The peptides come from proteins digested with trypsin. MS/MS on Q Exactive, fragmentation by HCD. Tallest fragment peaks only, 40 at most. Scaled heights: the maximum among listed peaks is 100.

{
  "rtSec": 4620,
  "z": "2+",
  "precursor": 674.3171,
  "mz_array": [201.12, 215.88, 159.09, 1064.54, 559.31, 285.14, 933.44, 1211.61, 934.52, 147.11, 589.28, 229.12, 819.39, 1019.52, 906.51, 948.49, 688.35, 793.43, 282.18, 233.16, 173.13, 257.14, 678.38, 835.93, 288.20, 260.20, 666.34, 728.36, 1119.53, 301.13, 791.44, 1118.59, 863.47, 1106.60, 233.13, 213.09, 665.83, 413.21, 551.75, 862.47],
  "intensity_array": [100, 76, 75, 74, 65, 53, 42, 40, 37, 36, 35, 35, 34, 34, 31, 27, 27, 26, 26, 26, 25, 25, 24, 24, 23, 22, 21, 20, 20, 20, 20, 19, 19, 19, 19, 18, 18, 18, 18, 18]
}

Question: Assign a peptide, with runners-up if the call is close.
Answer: DIWNMEPSDIK - secure

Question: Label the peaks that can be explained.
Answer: 147.11: y(1) | 159.09: imm. W | 201.12: a(2) | 229.12: b(2) | 260.20: y(2) | 551.75: y(9)-NH3^2 | 559.31: y(5) | 688.35: y(6) | 819.39: y(7) | 933.44: y(8) | 1119.53: y(9)